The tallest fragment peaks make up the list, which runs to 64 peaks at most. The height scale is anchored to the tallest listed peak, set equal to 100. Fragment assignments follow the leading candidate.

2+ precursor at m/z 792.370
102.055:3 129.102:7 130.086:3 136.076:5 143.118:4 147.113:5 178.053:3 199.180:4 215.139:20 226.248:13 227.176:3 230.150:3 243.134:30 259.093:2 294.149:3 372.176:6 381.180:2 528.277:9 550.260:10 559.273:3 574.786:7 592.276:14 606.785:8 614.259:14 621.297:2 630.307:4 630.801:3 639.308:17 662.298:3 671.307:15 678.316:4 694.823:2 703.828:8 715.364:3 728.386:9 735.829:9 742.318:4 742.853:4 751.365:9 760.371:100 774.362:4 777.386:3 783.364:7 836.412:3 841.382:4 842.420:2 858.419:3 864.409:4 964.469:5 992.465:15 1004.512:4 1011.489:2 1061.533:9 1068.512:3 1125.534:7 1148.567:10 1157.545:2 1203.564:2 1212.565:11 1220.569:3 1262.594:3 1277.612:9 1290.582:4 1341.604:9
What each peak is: nothing assigned
Peptide candidates: none found
Neutral mass: 1582.725 Da

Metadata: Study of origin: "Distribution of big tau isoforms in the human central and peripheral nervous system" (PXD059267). The sample was obtained from Homo sapiens. The protease here was trypsin. These are HCD spectra acquired on Orbitrap Exploris 480.